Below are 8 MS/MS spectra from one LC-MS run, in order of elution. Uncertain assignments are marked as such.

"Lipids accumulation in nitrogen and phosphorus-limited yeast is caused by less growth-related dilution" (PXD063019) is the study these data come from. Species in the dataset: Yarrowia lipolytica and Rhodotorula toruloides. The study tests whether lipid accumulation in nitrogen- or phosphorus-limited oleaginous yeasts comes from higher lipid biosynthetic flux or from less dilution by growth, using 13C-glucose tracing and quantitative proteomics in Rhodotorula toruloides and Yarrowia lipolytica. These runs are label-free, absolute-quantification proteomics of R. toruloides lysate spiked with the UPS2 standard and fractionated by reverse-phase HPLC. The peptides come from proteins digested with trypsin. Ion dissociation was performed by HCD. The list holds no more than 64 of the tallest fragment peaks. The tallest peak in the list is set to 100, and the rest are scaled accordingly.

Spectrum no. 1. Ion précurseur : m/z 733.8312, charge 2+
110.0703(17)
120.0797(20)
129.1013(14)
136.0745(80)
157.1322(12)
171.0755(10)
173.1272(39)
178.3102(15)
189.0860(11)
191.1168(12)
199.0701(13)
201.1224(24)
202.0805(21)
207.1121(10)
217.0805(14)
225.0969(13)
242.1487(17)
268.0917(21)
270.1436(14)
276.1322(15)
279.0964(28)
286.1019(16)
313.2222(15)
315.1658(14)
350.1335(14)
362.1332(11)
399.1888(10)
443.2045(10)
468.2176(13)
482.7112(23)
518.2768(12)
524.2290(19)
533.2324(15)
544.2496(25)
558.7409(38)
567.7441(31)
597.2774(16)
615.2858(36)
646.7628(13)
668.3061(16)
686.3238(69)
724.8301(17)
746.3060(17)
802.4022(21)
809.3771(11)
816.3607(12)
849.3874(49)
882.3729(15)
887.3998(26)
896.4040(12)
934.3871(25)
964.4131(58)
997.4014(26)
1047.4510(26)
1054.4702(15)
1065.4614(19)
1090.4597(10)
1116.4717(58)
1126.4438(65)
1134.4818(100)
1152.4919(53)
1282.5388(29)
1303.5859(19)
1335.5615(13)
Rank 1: LAGVEDC(nem)YTQSR
Assignment confidence: 0.85
Calculated mass: 1465.6507 Da
Intensity explained: 18%
Backbone bonds with an ion: 5 of 11
Species: Rhodotorula toruloides
Observed mass: 1465.648 Da
Peak labels:
110.0703(17) ?
120.0797(20) ?
129.1013(14) ?
136.0745(80) imm(Y)
157.1322(12) a2
171.0755(10) ?
173.1272(39) ?
178.3102(15) ?
189.0860(11) ?
191.1168(12) ?
199.0701(13) ?
201.1224(24) ?
202.0805(21) ?
207.1121(10) ?
217.0805(14) ?
225.0969(13) ?
242.1487(17) b3
268.0917(21) ?
270.1436(14) ?
276.1322(15) ?
279.0964(28) ?
286.1019(16) ?
313.2222(15) ?
315.1658(14) ?
350.1335(14) ?
362.1332(11) ?
399.1888(10) ?
443.2045(10) ?
468.2176(13) ?
482.7112(23) ?
518.2768(12) ?
524.2290(19) ?
533.2324(15) ?
544.2496(25) ?
558.7409(38) ?
567.7441(31) ?
597.2774(16) ?
615.2858(36) ?
646.7628(13) ?
668.3061(16) ?
686.3238(69) ?
724.8301(17) parent-H2O^2
746.3060(17) ?
802.4022(21) ?
809.3771(11) ?
816.3607(12) ?
849.3874(49) ?
882.3729(15) y6
887.3998(26) ?
896.4040(12) ?
934.3871(25) ?
964.4131(58) ?
997.4014(26) y7
1047.4510(26) ?
1054.4702(15) ?
1065.4614(19) ?
1090.4597(10) ?
1116.4717(58) ?
1126.4438(65) y8
1134.4818(100) ?
1152.4919(53) ?
1282.5388(29) y10
1303.5859(19) ?
1335.5615(13) y11-H2O

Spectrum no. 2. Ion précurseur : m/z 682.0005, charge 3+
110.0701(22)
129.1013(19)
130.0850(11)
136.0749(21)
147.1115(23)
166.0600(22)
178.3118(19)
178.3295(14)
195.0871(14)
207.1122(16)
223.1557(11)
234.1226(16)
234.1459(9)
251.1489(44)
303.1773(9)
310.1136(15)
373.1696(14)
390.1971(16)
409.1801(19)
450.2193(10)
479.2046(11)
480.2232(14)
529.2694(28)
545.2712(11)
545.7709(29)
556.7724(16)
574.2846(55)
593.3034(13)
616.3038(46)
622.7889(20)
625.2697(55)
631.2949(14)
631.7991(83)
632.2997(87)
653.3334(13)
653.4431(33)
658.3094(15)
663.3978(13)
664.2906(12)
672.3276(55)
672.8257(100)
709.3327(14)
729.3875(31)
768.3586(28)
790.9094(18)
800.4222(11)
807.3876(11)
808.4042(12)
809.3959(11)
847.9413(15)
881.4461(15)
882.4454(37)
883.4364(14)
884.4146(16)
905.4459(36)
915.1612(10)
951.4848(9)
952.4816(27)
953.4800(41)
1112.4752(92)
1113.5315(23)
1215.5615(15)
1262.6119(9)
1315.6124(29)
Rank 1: AYDNLRPAPDMAISPEQR
Assignment confidence: 0.99
Calculated mass: 2042.9844 Da
Intensity explained: 22%
Backbone bonds with an ion: 9 of 17
Observed mass: 2042.980 Da
Peak labels:
110.0701(22) ?
129.1013(19) ?
130.0850(11) ?
136.0749(21) imm(Y)
147.1115(23) ?
166.0600(22) ?
178.3118(19) ?
178.3295(14) ?
195.0871(14) ?
207.1122(16) a2
223.1557(11) ?
234.1226(16) ?
234.1459(9) ?
251.1489(44) ?
303.1773(9) y2
310.1136(15) ?
373.1696(14) ?
390.1971(16) ?
409.1801(19) ?
450.2193(10) ?
479.2046(11) ?
480.2232(14) ?
529.2694(28) y4
545.2712(11) ?
545.7709(29) ?
556.7724(16) ?
574.2846(55) ?
593.3034(13) ?
616.3038(46) y5
622.7889(20) b11^2
625.2697(55) ?
631.2949(14) ?
631.7991(83) ?
632.2997(87) ?
653.3334(13) ?
653.4431(33) ?
658.3094(15) b12^2
663.3978(13) ?
664.2906(12) ?
672.3276(55) ?
672.8257(100) ?
709.3327(14) ?
729.3875(31) y6
768.3586(28) ?
790.9094(18) y14^2
800.4222(11) y7
807.3876(11) ?
808.4042(12) ?
809.3959(11) ?
847.9413(15) y15^2
881.4461(15) ?
882.4454(37) ?
883.4364(14) b8-H2O
884.4146(16) b8-NH3
905.4459(36) y16^2
915.1612(10) ?
951.4848(9) ?
952.4816(27) ?
953.4800(41) ?
1112.4752(92) ?
1113.5315(23) b10
1215.5615(15) ?
1262.6119(9) ?
1315.6124(29) b12

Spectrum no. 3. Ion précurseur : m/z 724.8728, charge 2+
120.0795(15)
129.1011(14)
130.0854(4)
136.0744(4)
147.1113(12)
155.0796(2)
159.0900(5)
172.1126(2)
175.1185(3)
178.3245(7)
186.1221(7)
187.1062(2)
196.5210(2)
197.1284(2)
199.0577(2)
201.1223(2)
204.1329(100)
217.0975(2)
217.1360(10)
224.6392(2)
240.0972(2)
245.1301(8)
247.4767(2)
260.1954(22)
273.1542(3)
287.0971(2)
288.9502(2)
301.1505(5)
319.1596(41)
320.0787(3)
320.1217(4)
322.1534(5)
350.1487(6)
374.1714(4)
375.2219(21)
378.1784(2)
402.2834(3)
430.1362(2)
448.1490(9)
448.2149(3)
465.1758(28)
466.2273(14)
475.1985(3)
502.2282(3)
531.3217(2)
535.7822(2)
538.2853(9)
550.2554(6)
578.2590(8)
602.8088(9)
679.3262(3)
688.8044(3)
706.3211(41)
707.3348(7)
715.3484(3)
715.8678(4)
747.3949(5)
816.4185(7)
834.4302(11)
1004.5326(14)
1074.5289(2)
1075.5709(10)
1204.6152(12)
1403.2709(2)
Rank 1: MLEAGLSSEEVRK
Assignment confidence: 0.99
Calculated mass: 1447.7341 Da
Intensity explained: 25%
Backbone bonds with an ion: 9 of 12
Observed mass: 1447.731 Da
Peak labels:
120.0795(15) ?
129.1011(14) y1-H2O
130.0854(4) y1-NH3
136.0744(4) ?
147.1113(12) y1
155.0796(2) ?
159.0900(5) ?
172.1126(2) ?
175.1185(3) ?
178.3245(7) ?
186.1221(7) ?
187.1062(2) ?
196.5210(2) ?
197.1284(2) ?
199.0577(2) ?
201.1223(2) ?
204.1329(100) ?
217.0975(2) ?
217.1360(10) a2
224.6392(2) ?
240.0972(2) ?
245.1301(8) b2
247.4767(2) ?
260.1954(22) ?
273.1542(3) ?
287.0971(2) ?
288.9502(2) ?
301.1505(5) ?
319.1596(41) ?
320.0787(3) ?
320.1217(4) ?
322.1534(5) ?
350.1487(6) ?
374.1714(4) b3
375.2219(21) ?
378.1784(2) ?
402.2834(3) y3
430.1362(2) ?
448.1490(9) ?
448.2149(3) ?
465.1758(28) ?
466.2273(14) ?
475.1985(3) ?
502.2282(3) b5
531.3217(2) y4
535.7822(2) ?
538.2853(9) y10^2
550.2554(6) ?
578.2590(8) ?
602.8088(9) y11^2
679.3262(3) ?
688.8044(3) ?
706.3211(41) ?
707.3348(7) ?
715.3484(3) ?
715.8678(4) parent-H2O^2
747.3949(5) y6
816.4185(7) y7-H2O
834.4302(11) y7
1004.5326(14) y9
1074.5289(2) ?
1075.5709(10) y10
1204.6152(12) y11
1403.2709(2) ?

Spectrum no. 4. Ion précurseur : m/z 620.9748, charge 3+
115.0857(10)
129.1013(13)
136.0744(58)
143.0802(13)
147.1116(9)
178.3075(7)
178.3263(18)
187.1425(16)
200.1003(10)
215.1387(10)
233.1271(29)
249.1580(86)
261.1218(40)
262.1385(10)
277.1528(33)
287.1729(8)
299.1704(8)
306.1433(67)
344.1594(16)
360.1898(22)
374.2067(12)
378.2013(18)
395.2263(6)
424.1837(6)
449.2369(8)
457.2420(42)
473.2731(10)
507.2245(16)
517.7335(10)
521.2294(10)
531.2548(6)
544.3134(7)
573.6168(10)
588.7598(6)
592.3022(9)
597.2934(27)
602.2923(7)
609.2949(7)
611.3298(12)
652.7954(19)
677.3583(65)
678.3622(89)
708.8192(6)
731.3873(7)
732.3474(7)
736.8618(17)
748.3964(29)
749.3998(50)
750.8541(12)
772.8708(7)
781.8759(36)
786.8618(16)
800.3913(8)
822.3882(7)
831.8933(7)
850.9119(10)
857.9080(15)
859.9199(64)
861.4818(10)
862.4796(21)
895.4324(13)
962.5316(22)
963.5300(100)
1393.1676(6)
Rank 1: AAGVVQQVQDAAQPVVDK and a calcium ion in place of two protons (+37.947 Da), position not fixed by the fragments
Assignment confidence: 0.30
Observed mass: 1859.903 Da
Peak labels:
115.0857(10) a2
129.1013(13) y1-H2O
136.0744(58) ?
143.0802(13) b2
147.1116(9) y1
178.3075(7) ?
178.3263(18) ?
187.1425(16) ?
200.1003(10) b3
215.1387(10) ?
233.1271(29) ?
249.1580(86) ?
261.1218(40) ?
262.1385(10) y2
277.1528(33) ?
287.1729(8) ?
299.1704(8) b4
306.1433(67) ?
344.1594(16) ?
360.1898(22) ?
374.2067(12) ?
378.2013(18) ?
395.2263(6) ?
424.1837(6) ?
449.2369(8) ?
457.2420(42) ?
473.2731(10) ?
507.2245(16) ?
517.7335(10) ?
521.2294(10) ?
531.2548(6) ?
544.3134(7) ?
573.6168(10) y16^3
588.7598(6) ?
592.3022(9) ?
597.2934(27) y17^3
602.2923(7) ?
609.2949(7) ?
611.3298(12) ?
652.7954(19) ?
677.3583(65) ?
678.3622(89) ?
708.8192(6) ?
731.3873(7) ?
732.3474(7) y13^2
736.8618(17) ?
748.3964(29) ?
749.3998(50) ?
750.8541(12) ?
772.8708(7) y14-H2O^2
781.8759(36) y14^2
786.8618(16) ?
800.3913(8) ?
822.3882(7) ?
831.8933(7) ?
850.9119(10) y16-H2O^2
857.9080(15) ?
859.9199(64) y16^2
861.4818(10) ?
862.4796(21) ?
895.4324(13) y17^2
962.5316(22) ?
963.5300(100) ?
1393.1676(6) ?

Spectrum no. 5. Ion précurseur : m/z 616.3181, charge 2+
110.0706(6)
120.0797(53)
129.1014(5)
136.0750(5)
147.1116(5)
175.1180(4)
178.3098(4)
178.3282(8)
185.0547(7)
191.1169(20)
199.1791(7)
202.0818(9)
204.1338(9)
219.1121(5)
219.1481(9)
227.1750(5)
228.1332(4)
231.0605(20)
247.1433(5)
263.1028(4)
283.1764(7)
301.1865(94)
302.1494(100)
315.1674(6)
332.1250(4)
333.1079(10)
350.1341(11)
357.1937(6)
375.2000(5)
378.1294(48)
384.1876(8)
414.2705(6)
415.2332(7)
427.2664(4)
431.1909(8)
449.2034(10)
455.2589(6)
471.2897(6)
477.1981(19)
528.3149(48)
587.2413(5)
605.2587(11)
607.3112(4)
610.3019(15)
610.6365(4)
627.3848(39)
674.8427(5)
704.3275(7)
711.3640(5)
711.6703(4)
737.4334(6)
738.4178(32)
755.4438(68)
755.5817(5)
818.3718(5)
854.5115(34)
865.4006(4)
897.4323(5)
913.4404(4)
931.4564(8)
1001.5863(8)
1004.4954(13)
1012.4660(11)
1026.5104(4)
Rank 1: N(deam)DFVQVGGLPGK
Assignment confidence: 0.99
Calculated mass: 1230.6245 Da
Intensity explained: 65%
Backbone bonds with an ion: 10 of 11
Observed mass: 1230.622 Da
Peak labels:
110.0706(6) ?
120.0797(53) imm(F)
129.1014(5) y1-H2O
136.0750(5) ?
147.1116(5) y1
175.1180(4) ?
178.3098(4) ?
178.3282(8) ?
185.0547(7) ?
191.1169(20) ?
199.1791(7) ?
202.0818(9) ?
204.1338(9) y2
219.1121(5) ?
219.1481(9) FV-CO internal
227.1750(5) ?
228.1332(4) VQ internal
231.0605(20) b2
247.1433(5) FV internal
263.1028(4) DF internal
283.1764(7) y3-H2O
301.1865(94) y3
302.1494(100) ?
315.1674(6) ?
332.1250(4) ?
333.1079(10) ?
350.1341(11) a3
357.1937(6) ?
375.2000(5) ?
378.1294(48) b3
384.1876(8) ?
414.2705(6) y4
415.2332(7) ?
427.2664(4) ?
431.1909(8) ?
449.2034(10) a4
455.2589(6) ?
471.2897(6) y5
477.1981(19) b4
528.3149(48) y6
587.2413(5) b5-H2O
605.2587(11) b5
607.3112(4) parent-H2O^2
610.3019(15) ?
610.6365(4) ?
627.3848(39) y7
674.8427(5) ?
704.3275(7) b6
711.3640(5) ?
711.6703(4) ?
737.4334(6) ?
738.4178(32) y8-NH3
755.4438(68) y8
755.5817(5) ?
818.3718(5) b8
854.5115(34) y9
865.4006(4) ?
897.4323(5) ?
913.4404(4) b9-H2O
931.4564(8) b9
1001.5863(8) y10
1004.4954(13) ?
1012.4660(11) ?
1026.5104(4) ?

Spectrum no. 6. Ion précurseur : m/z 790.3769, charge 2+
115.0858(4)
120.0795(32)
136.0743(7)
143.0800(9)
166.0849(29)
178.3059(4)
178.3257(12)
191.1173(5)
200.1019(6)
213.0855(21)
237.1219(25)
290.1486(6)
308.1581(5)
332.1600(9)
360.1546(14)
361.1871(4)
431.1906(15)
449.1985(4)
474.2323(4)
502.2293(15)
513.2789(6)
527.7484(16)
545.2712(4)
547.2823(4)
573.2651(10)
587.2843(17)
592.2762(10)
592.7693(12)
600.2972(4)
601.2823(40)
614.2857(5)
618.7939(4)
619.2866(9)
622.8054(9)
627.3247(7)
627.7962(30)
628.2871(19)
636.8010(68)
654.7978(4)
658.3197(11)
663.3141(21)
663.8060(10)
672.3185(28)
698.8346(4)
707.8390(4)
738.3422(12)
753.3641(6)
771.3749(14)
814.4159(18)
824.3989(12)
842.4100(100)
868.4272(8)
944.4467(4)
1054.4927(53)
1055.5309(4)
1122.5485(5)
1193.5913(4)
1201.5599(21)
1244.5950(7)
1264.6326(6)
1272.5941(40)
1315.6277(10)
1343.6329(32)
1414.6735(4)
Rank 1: NRLENGSAPDFAAAF
Assignment confidence: 0.99
Calculated mass: 1578.7427 Da
Intensity explained: 83%
Backbone bonds with an ion: 9 of 14
Observed mass: 1578.739 Da
Peak labels:
115.0858(4) AA-CO internal
120.0795(32) imm(F)
136.0743(7) ?
143.0800(9) AA internal
166.0849(29) y1
178.3059(4) ?
178.3257(12) ?
191.1173(5) ?
200.1019(6) ?
213.0855(21) PD internal
237.1219(25) y2
290.1486(6) y3-H2O
308.1581(5) y3
332.1600(9) ?
360.1546(14) PDF internal
361.1871(4) y4-H2O
431.1906(15) APDF internal
449.1985(4) ?
474.2323(4) ?
502.2293(15) PDFAA internal
513.2789(6) b4
527.7484(16) b10^2
545.2712(4) ?
547.2823(4) ?
573.2651(10) PDFAAA internal
587.2843(17) ?
592.2762(10) b11-H2O^2
592.7693(12) b11-NH3^2
600.2972(4) ?
601.2823(40) b11^2
614.2857(5) ?
618.7939(4) ?
619.2866(9) ?
622.8054(9) ?
627.3247(7) b5
627.7962(30) b12-H2O^2
628.2871(19) b12-NH3^2
636.8010(68) b12^2
654.7978(4) ?
658.3197(11) ?
663.3141(21) b13-H2O^2
663.8060(10) b13-NH3^2
672.3185(28) b13^2
698.8346(4) b14-H2O^2
707.8390(4) b14^2
738.3422(12) y7
753.3641(6) b7-H2O
771.3749(14) b7
814.4159(18) a8
824.3989(12) b8-H2O
842.4100(100) b8
868.4272(8) ?
944.4467(4) ?
1054.4927(53) b10
1055.5309(4) ?
1122.5485(5) ?
1193.5913(4) ?
1201.5599(21) b11
1244.5950(7) a12
1264.6326(6) ?
1272.5941(40) b12
1315.6277(10) ?
1343.6329(32) b13
1414.6735(4) b14

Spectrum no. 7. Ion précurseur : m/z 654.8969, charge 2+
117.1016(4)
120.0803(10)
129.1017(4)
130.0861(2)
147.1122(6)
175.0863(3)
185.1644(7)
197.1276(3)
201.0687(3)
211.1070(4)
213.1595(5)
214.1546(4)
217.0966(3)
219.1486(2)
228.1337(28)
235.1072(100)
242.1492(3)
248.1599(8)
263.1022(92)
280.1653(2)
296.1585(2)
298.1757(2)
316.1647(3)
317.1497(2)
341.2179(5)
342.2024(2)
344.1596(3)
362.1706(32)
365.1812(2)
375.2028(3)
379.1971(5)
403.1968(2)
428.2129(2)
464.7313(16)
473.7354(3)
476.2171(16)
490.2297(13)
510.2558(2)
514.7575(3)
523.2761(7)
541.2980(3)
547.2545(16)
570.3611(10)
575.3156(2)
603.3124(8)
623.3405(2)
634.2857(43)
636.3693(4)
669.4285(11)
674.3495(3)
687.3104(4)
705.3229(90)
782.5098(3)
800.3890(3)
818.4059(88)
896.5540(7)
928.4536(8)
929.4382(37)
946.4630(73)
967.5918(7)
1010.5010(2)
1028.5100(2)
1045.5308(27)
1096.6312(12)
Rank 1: VLEANLVGPLGVK
Assignment confidence: 0.90
Calculated mass: 1307.7813 Da
Intensity explained: 9%
Backbone bonds with an ion: 7 of 12
Observed mass: 1307.779 Da
Peak labels:
117.1016(4) ?
120.0803(10) ?
129.1017(4) y1-H2O
130.0861(2) y1-NH3
147.1122(6) y1
175.0863(3) ?
185.1644(7) a2
197.1276(3) ?
201.0687(3) ?
211.1070(4) ?
213.1595(5) b2
214.1546(4) ?
217.0966(3) ?
219.1486(2) ?
228.1337(28) ?
235.1072(100) ?
242.1492(3) ?
248.1599(8) ?
263.1022(92) ?
280.1653(2) ?
296.1585(2) ?
298.1757(2) ?
316.1647(3) ?
317.1497(2) ?
341.2179(5) ?
342.2024(2) b3
344.1596(3) ?
362.1706(32) ?
365.1812(2) ?
375.2028(3) ?
379.1971(5) ?
403.1968(2) ?
428.2129(2) ?
464.7313(16) ?
473.7354(3) ?
476.2171(16) ?
490.2297(13) ?
510.2558(2) b5-NH3
514.7575(3) ?
523.2761(7) ?
541.2980(3) ?
547.2545(16) ?
570.3611(10) y6
575.3156(2) ?
603.3124(8) ?
623.3405(2) b6-NH3
634.2857(43) ?
636.3693(4) ?
669.4285(11) y7
674.3495(3) ?
687.3104(4) ?
705.3229(90) ?
782.5098(3) y8
800.3890(3) ?
818.4059(88) ?
896.5540(7) y9
928.4536(8) ?
929.4382(37) ?
946.4630(73) ?
967.5918(7) y10
1010.5010(2) ?
1028.5100(2) ?
1045.5308(27) ?
1096.6312(12) y11

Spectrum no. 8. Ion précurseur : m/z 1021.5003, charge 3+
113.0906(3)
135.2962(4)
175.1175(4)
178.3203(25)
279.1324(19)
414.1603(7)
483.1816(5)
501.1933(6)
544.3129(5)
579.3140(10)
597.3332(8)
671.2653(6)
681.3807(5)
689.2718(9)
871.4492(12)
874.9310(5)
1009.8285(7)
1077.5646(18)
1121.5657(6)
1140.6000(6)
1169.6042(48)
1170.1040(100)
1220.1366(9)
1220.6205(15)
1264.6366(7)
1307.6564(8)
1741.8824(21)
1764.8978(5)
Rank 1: SSSSTSSTPSPTTLPFELDSTALSHIGQAR
Assignment confidence: 0.90
Calculated mass: 3061.4840 Da
Intensity explained: 60%
Backbone bonds with an ion: 8 of 29
Species: Rhodotorula toruloides
Observed mass: 3061.479 Da
Peak labels:
113.0906(3) ?
135.2962(4) ?
175.1175(4) y1
178.3203(25) ?
279.1324(19) ?
414.1603(7) ?
483.1816(5) ?
501.1933(6) ?
544.3129(5) y5
579.3140(10) ?
597.3332(8) ?
671.2653(6) ?
681.3807(5) y6
689.2718(9) ?
871.4492(12) y16^2
874.9310(5) ?
1009.8285(7) ?
1077.5646(18) y20^2
1121.5657(6) ?
1140.6000(6) y11
1169.6042(48) y22^2
1170.1040(100) y22^2 iso1
1220.1366(9) y23^2
1220.6205(15) ?
1264.6366(7) ?
1307.6564(8) ?
1741.8824(21) y16
1764.8978(5) ?